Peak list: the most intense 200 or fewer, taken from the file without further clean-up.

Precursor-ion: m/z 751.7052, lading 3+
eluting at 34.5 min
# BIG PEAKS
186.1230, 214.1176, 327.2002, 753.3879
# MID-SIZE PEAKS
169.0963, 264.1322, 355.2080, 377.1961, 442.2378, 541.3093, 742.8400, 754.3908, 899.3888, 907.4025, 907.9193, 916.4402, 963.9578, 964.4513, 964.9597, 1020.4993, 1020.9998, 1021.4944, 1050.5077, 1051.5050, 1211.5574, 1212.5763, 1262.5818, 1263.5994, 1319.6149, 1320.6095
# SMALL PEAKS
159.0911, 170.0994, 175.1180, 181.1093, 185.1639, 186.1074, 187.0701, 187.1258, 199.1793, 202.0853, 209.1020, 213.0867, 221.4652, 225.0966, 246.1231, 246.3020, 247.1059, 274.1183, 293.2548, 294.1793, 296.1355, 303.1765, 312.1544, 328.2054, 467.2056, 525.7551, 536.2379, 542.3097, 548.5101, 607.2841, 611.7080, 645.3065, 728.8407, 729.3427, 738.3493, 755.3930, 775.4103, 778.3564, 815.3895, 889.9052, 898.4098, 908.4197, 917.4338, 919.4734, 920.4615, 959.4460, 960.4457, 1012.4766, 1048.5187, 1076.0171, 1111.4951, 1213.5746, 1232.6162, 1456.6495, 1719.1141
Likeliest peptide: NVIIWGNHSSTQYPDVSHAK
Probability: 0.99
Lower-ranked matches: none in contention
Formula: C100H149N29O31
Matched intensity: 59%
Source protein: Malate dehydrogenase 1 (MDH1, A0A8I3P822)
Species: Canis lupus
Measured neutral mass: 2252.094 Da
Stretches of unproven order: N1-V2, W5-N7, S9-Q12, P14-D15, H18-K20
Fragment matches:
ion	m/z
imm W	159.09
int(HA-CO)	181.11
a2+	186.12
a2+ iso1	187.13
int(HA)	209.10
int(PD)	213.09
b2+	214.12
int(HS)	225.10
int(SHA)	296.14
int(PDV)	312.15
b3+	327.20
b3+ iso1	328.21
y3+	355.21
y7++	377.20
y4+	442.24
y5+	541.31
y5+ iso1	542.31
int(PDVSHA)	607.28
y13++	728.84
y13++ iso1	729.34
y7+	753.39
y7+ iso1	754.39
y7+ iso2	755.39
y16-H2O++	898.41
y16++	907.40
y8+	916.44
y17++	963.96
y17++ iso1	964.45
y17++ iso2	964.96
y18++	1020.50
y18++ iso1	1021.00
y18++ iso2	1021.49
y12+	1319.61
y12+ iso1	1320.61
y13+	1456.65

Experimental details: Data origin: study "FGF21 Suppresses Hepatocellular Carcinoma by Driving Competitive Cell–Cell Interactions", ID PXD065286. This one is from Canis lupus familiaris. MDCK cells with Tet-induced Scrib shRNA, biotin-switch assay, S-nitrosylated cysteines labelled with iodoTMT, anti-FLAG immunoprecipitation of ASK1, tryptic digestion, LC-MS/MS on Q Exactive. Conditions of this sample: strain: MDCK; material: cells; genotype: FLAG-tagged ASK1 stable expression with tetracycline-inducible Scrib shRNA; extract: biotin switch, anti-FLAG immunoprecipitation of ASK1, trypsin digest. The protein sample was treated with trypsin for digestion. Note that the instrument was Q Exactive.